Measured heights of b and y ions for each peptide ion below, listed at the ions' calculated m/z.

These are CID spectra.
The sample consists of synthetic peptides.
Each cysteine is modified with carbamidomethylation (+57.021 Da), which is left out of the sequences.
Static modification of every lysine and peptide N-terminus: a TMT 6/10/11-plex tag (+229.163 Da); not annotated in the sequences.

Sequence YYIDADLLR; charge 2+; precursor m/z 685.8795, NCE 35
587.351:999 <y5>
784.408:989 <b4>
970.472:789 <b6>
401.287:739 <y3>
978.525:160 <y8>
393.234:150 <b1>
556.297:120 <b2>
1083.556:120 <b7>
1196.640:120 <b8>
669.381:100 <b3>
815.462:90 <y7>
702.378:50 <y6>
516.314:30 <y4>
855.445:30 <b5>
288.203:10 <y2>

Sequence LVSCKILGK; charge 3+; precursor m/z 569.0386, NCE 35
681.931:999 <y8++>
632.397:919 <y7++>
523.825:829 <b5++>
636.909:729 <b7++>
546.381:719 <y3>
433.297:609 <y2>
580.367:490 <b6++>
343.254:460 <b1>
442.323:310 <b2>
659.465:290 <y4>
508.865:200 <y5++>
376.276:190 <y1>
665.420:190 <b8++>
588.881:140 <y6++>
529.355:130 <b3>
689.385:60 <b4>
330.236:30 <y4++>
1046.643:20 <b5>
1159.727:20 <b6>
1272.811:20 <b7>
1016.723:10 <y5>
1263.786:10 <y7>

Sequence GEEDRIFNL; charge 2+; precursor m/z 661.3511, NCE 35
595.804:999 <b8++>
545.277:340 <b3>
777.425:260 <y6>
408.706:210 <b5++>
416.234:180 <b2>
538.782:100 <b7++>
906.468:100 <y7>
465.248:50 <b6++>
287.192:30 <b1>
1035.510:30 <y8>
246.145:20 <y2>
393.213:20 <y3>
518.259:20 <y8++>
816.405:20 <b5>
1076.557:20 <b7>
389.216:10 <y6++>
929.489:10 <b6>

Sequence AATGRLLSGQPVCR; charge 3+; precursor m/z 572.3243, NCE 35
690.912:999 <b12++>
593.330:888 <y10++>
592.851:826 <b10++>
531.271:703 <y4>
770.927:703 <b13++>
343.711:530 <b5++>
803.383:530 <y7>
641.377:432 <b11++>
716.351:333 <y6>
1029.551:234 <y9>
707.883:222 <y13++>
916.467:173 <y8>
301.207:136 <b1>
372.244:123 <b2>
473.292:123 <b3>
528.822:123 <b9++>
530.314:123 <b4>
500.311:111 <b8++>
175.119:99 <y1>
335.150:86 <y2>
659.329:86 <y5>
400.253:74 <b6++>
456.795:74 <b7++>
672.364:74 <y12++>
330.168:62 <y5++>
515.279:62 <y9++>
266.139:49 <y4++>
434.218:49 <y3>
1184.695:49 <b10>
621.840:37 <y11++>
686.415:37 <b5>
1185.652:37 <y10>
1056.636:25 <b9>
458.737:12 <y8++>
999.615:12 <b8>

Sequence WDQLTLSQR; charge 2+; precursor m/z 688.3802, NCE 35
531.276:999 <b2>
845.484:779 <y7>
960.511:240 <y8>
873.467:180 <b5>
986.551:180 <b6>
772.419:170 <b4>
416.250:130 <b1>
659.335:130 <b3>
604.341:110 <y5>
1073.583:90 <b7>
1201.641:90 <b8>
390.210:60 <y3>
503.294:60 <y4>
717.425:60 <y6>
303.178:20 <y2>

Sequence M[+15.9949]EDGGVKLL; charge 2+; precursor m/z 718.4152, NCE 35
815.555:999 <y6>
621.275:809 <b3>
652.868:220 <b8++>
596.326:210 <b7++>
930.582:140 <y7>
678.297:100 <b4>
1059.625:100 <y8>
602.444:90 <y3>
506.248:50 <b2>
834.386:40 <b6>
758.534:30 <y5>
377.206:20 <b1>
701.512:20 <y4>
735.318:10 <b5>

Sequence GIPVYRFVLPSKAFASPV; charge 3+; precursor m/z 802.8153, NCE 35
1004.085:999 <y16++>
1096.653:736 <b16++>
1053.137:578 <b15++>
1017.619:552 <b14++>
637.895:368 <b9++>
1132.656:368 <y9>
400.276:316 <b2>
596.397:210 <b4>
944.085:210 <b13++>
287.192:184 <b1>
458.284:184 <b6++>
581.353:158 <b8++>
1274.782:158 <b9>
531.819:105 <b7++>
566.832:105 <y9++>
623.374:105 <y10++>
1245.740:105 <y10>
729.937:79 <b11++>
759.460:79 <b5>
908.566:79 <b12++>
1060.627:79 <y17++>
1145.180:79 <b17++>
686.421:53 <b10++>
746.442:53 <y12++>
955.559:53 <y15++>
1035.604:53 <y8>
1161.698:53 <b8>
302.171:26 <y3>
373.208:26 <y4>
824.493:26 <y13++>
906.024:26 <y14++>
948.572:26 <y7>
1344.809:26 <y11>
1491.877:26 <y12>

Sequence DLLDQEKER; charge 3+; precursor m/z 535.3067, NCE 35
459.764:999 <y5++>
686.392:629 <b4>
715.401:310 <b8++>
331.213:100 <y3++>
630.361:90 <y8++>
345.197:80 <b1>
571.365:80 <b3>
458.281:70 <b2>
175.119:50 <y1>
650.879:40 <b7++>
814.451:20 <b5>
943.493:20 <b6>
517.277:10 <y6++>
573.819:10 <y7++>
661.419:10 <y3>

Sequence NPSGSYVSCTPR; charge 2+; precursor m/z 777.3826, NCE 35
1210.552:999 <y11>
344.213:679 <b1>
835.415:180 <b6>
934.483:150 <b7>
1021.515:130 <b8>
620.282:120 <y5>
672.351:120 <b5>
1026.467:120 <y9>
1282.594:100 <b10>
719.350:90 <y6>
528.298:80 <b3>
882.414:80 <y7>
969.446:70 <y8>
1113.499:70 <y10>
272.172:50 <y2>
533.250:50 <y4>
585.319:50 <b4>
1181.546:50 <b9>
373.219:30 <y3>
605.780:30 <y11++>
441.266:20 <b2>
1379.646:20 <b11>

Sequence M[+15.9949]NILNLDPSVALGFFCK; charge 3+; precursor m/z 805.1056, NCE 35
887.465:999 <y5>
683.375:799 <y3>
536.306:782 <y2>
1059.571:583 <b7>
830.443:416 <y4>
376.276:400 <y1>
944.544:350 <b6>
677.873:300 <y10++>
831.460:283 <b5>
1071.586:166 <y7>
1000.549:133 <y6>
717.417:117 <b4>
604.333:100 <b3>
585.831:83 <y8++>
791.929:83 <y12++>
1342.724:83 <b10>
377.206:67 <b1>
500.778:67 <y6++>
735.387:67 <y11++>
1413.761:50 <b11>
415.725:33 <y4++>
444.236:33 <y5++>
491.249:33 <b2>
848.950:33 <y13++>
962.034:33 <y15++>
1354.739:33 <y10>
1526.845:33 <b12>
342.191:17 <y3++>
629.347:17 <y9++>
905.492:17 <y14++>
1019.056:17 <y16++>
1583.866:17 <b13>